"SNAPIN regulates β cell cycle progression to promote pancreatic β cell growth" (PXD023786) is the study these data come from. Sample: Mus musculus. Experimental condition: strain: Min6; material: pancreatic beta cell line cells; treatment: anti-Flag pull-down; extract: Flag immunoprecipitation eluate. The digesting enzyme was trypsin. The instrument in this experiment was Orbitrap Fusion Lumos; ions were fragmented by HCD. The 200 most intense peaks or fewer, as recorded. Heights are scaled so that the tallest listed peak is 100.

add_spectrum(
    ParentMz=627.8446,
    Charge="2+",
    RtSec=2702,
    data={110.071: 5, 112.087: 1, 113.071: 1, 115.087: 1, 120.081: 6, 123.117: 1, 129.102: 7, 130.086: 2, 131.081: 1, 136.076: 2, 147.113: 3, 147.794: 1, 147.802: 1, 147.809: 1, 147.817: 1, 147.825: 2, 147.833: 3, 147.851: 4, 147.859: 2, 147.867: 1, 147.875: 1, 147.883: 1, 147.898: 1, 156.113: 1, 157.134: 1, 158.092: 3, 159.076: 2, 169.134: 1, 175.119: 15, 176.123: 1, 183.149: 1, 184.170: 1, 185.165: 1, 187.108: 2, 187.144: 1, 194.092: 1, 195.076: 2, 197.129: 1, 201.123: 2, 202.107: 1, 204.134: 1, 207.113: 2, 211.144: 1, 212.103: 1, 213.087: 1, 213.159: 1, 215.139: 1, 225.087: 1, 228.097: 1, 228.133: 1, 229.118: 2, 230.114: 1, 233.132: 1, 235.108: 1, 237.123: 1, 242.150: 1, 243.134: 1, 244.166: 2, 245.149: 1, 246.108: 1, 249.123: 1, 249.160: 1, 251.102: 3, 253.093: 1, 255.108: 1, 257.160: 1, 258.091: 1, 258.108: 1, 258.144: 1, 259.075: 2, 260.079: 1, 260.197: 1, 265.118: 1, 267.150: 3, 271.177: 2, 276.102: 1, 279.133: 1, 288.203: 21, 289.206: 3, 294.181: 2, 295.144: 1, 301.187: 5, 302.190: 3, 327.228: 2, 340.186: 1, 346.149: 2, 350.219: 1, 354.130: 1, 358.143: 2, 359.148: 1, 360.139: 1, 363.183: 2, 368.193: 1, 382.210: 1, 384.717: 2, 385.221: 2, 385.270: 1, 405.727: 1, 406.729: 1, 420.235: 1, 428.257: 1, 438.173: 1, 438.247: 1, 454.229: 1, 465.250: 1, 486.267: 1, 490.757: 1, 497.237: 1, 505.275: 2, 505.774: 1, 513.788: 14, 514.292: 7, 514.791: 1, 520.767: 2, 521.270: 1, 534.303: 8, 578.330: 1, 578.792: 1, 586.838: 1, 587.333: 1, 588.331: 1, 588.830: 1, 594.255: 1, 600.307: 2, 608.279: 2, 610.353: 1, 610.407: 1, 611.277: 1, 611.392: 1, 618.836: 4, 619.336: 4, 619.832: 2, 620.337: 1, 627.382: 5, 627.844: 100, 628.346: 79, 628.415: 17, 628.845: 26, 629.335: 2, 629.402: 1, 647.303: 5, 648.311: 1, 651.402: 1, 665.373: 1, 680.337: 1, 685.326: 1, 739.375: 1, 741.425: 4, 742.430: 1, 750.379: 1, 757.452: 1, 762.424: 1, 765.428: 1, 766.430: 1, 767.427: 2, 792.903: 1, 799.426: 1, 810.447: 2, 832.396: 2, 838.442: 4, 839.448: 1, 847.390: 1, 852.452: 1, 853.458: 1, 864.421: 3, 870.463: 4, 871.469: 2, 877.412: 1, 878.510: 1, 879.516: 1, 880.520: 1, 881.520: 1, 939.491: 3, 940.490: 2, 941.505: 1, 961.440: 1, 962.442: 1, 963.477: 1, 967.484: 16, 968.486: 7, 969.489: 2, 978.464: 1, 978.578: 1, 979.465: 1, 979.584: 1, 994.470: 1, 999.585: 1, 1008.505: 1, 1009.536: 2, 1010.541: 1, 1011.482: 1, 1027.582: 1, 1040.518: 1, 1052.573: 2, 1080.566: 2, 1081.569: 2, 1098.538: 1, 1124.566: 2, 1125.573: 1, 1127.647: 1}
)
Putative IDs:
  LDRENPLELR (0.99)
Mods: none
Elemental formula: C53H91N17O18
Error: +1.5 ppm
Explained intensity: 62%
Bond coverage: 7 of 9
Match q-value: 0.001
Species: Mus musculus
Peak annotations:
175.12	y1
288.20	y2
741.43	y6
870.46	y7
513.79	y8 2+
229.12	b2
385.22	b3
363.18	b6 2+
838.44	b7
967.48	b8
1080.57	b9
158.09	y1-NH3
271.18	y2-NH3
610.35	y5-NH3
852.45	y7-H2O
1009.54	y8-NH3
505.28	y8-NH3 2+
1124.57	y9-NH3
368.19	b3-NH3
497.24	b4-NH3
611.28	b5-NH3
201.12	a2
810.45	a7
939.49	a8
1052.57	a9
618.84	prec-H2O 2+
627.84	prec 2+
183.15	int. PL-CO
211.14	int. PL
212.10	int. NP
215.14	int. LE-CO
243.13	int. LE
340.19	int. PLE
454.23	int. ENPL
112.09	imm(R-NH3)
176.12	y1 13C
289.21	y2 13C
505.77	y8-NH3 2+ 13C
514.29	y8 2+ 13C
514.79	y8 2+ 13C2
619.34	prec-H2O 2+ 13C
628.35	prec 2+ 13C
628.85	prec 2+ 13C2
742.43	y6 13C
839.45	b7 13C
853.46	y7-H2O 13C
871.47	y7 13C
940.49	a8 13C
968.49	b8 13C
969.49	b8 13C2
1010.54	y8-NH3 13C
1081.57	b9 13C
1125.57	y9-NH3 13C